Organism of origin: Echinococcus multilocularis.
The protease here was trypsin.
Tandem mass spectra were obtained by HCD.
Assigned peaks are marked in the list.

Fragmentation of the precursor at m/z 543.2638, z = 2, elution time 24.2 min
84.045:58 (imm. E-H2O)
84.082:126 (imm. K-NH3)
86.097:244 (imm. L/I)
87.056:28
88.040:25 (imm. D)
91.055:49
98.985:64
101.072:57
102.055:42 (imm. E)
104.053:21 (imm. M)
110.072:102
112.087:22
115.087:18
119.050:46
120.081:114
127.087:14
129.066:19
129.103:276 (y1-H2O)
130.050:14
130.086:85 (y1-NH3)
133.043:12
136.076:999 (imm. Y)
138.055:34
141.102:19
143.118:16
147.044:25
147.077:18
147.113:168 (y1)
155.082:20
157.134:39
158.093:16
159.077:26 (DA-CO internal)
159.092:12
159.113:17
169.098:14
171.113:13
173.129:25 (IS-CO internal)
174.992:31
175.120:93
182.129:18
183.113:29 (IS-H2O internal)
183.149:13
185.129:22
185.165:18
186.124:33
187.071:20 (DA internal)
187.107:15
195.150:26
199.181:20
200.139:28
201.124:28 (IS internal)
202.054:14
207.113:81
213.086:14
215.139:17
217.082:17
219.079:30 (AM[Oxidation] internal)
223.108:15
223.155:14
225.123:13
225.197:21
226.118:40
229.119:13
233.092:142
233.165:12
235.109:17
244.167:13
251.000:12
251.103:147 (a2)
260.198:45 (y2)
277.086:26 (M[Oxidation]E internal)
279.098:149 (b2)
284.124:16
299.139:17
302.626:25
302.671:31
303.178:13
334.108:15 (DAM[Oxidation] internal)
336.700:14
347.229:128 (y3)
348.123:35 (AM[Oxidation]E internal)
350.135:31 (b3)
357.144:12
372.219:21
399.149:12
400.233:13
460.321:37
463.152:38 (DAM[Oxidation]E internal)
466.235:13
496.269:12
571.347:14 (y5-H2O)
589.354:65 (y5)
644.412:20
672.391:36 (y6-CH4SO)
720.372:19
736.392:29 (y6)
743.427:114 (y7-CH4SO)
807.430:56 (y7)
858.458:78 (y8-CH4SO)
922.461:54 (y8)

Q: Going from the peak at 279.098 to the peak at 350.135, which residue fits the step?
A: The gap amounts to 71.037; the matching residue is alanine (A) at residue mass 71.037.

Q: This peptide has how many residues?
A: The peptide is 9 residues long.

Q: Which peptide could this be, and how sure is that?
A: YDAM[Oxidation]EISLK
Confidence: 0.99

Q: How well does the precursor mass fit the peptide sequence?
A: Expected m/z 543.2628; deviation +1.8 ppm.

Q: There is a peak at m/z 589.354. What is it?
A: That's y5 at m/z 589.354, in other words the last 5 residues (EISLK), charge 1+.